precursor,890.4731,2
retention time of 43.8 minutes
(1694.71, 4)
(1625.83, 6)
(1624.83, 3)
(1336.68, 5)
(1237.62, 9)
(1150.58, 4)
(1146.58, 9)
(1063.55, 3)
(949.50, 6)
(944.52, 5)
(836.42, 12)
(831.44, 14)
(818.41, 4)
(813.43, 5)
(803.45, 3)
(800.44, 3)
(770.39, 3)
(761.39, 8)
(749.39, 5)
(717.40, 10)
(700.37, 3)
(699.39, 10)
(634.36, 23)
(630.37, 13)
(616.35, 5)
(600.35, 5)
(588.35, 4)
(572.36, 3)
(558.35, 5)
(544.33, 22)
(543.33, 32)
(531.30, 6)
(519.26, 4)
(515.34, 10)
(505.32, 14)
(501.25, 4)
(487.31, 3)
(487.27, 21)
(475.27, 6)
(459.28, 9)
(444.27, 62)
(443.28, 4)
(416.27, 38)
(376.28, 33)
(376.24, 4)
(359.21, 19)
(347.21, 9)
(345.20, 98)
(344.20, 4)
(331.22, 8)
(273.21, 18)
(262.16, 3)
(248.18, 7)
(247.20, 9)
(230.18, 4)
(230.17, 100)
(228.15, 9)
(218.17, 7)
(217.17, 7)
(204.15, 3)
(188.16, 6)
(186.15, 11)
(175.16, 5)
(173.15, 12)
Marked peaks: 376.28 y1, 505.32 y2, 634.36 y3, 749.39 y4, 836.42 y5, 949.50 y6, 1063.55 y7, 1150.58 y8, 1237.62 y9, 1336.68 y10, 345.20 b1, 444.27 b2, 543.33 b3, 630.37 b4, 717.40 b5, 831.44 b6, 944.52 b7, 1146.58 b9, 487.31 y2-18, 616.35 y3-18, 818.41 y5-18, 699.39 b5-18, 813.43 b6-18, 416.27 a2, 515.34 a3, 803.45 a6, 230.17 cleaved tag
Putative IDs:
1) [TMT6plex]-DVVSSNLSDEEK[TMT6plex] (prob. 0.99)
Elemental formula: C69[13C]8H128N16[15N]2O29
Calculated monoisotopic mass: 1778.9304 Da
Precursor error: +0.7 ppm
Explained intensity: 67%
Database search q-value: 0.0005
Residues the ladder does not order: none

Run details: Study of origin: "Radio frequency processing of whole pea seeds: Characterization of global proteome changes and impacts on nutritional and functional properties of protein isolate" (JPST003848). The sample was obtained from Lathyrus oleraceus subsp. oleraceus. The sample: material: seed protein isolate. Digestion: trypsin. Instrument: Q Exactive (fragmentation by HCD).